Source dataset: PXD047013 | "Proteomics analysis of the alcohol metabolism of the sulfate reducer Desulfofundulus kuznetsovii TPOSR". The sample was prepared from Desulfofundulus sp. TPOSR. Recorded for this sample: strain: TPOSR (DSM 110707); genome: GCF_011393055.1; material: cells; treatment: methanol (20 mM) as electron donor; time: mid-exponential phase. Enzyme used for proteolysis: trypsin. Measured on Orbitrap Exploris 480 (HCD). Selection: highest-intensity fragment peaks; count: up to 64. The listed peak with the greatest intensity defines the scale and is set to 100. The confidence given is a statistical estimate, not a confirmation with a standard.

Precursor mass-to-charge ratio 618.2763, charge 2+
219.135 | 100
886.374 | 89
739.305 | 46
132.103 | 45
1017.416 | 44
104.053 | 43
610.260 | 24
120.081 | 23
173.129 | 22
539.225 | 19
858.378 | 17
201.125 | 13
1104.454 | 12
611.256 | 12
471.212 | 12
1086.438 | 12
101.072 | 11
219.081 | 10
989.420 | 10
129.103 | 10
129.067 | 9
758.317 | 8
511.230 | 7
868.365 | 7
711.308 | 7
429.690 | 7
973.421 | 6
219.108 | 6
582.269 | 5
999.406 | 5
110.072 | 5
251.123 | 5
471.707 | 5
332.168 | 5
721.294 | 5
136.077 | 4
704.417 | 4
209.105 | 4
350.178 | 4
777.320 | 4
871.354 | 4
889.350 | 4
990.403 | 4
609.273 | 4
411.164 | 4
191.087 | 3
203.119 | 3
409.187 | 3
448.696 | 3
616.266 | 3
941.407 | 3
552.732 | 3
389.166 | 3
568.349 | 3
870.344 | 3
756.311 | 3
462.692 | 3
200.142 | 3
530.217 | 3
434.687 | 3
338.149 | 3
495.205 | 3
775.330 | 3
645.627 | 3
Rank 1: GASDAHAEFMSL
Probability: 0.99
Precursor error: +7.4 ppm
Explained intensity: 79%
Cleavages seen: 7 of 11
Source protein: M18 family aminopeptidase (SAMN02745219_00808, A0A1M6D3I5)
Measured neutral mass: 1234.538 Da
Identified fragments:
219.135 | 100 <y2>
886.374 | 89 <b9>
739.305 | 46 <b8>
132.103 | 45 <y1>
1017.416 | 44 <b10>
104.053 | 43 <imm. M>
610.260 | 24 <b7>
120.081 | 23 <imm. F>
173.129 | 22 <none>
539.225 | 19 <b6>
858.378 | 17 <a9>
201.125 | 13 <y2-H2O>
1104.454 | 12 <b11>
611.256 | 12 <none>
471.212 | 12 <none>
1086.438 | 12 <b11-H2O>
101.072 | 11 <a2>
219.081 | 10 <int MS>
989.420 | 10 <a10>
129.103 | 10 <none>
129.067 | 9 <b2>
758.317 | 8 <none>
511.230 | 7 <a6>
868.365 | 7 <b9-H2O>
711.308 | 7 <a8>
429.690 | 7 <none>
973.421 | 6 <none>
219.108 | 6 <none>
582.269 | 5 <a7>
999.406 | 5 <b10-H2O>
110.072 | 5 <imm. H>
251.123 | 5 <none>
471.707 | 5 <none>
332.168 | 5 <y3-H2O>
721.294 | 5 <b8-H2O>
136.077 | 4 <none>
704.417 | 4 <none>
209.105 | 4 <int AH>
350.178 | 4 <y3>
777.320 | 4 <none>
871.354 | 4 <none>
889.350 | 4 <none>
990.403 | 4 <none>
609.273 | 4 <parent-H2O++>
411.164 | 4 <int SDAH>
191.087 | 3 <int MS-CO>
203.119 | 3 <none>
409.187 | 3 <int AHAE>
448.696 | 3 <none>
616.266 | 3 <none>
941.407 | 3 <none>
552.732 | 3 <b11++>
389.166 | 3 <none>
568.349 | 3 <none>
870.344 | 3 <none>
756.311 | 3 <none>
462.692 | 3 <none>
200.142 | 3 <none>
530.217 | 3 <none>
434.687 | 3 <b9-H2O++>
338.149 | 3 <int HAE>
495.205 | 3 <none>
775.330 | 3 <none>
645.627 | 3 <none>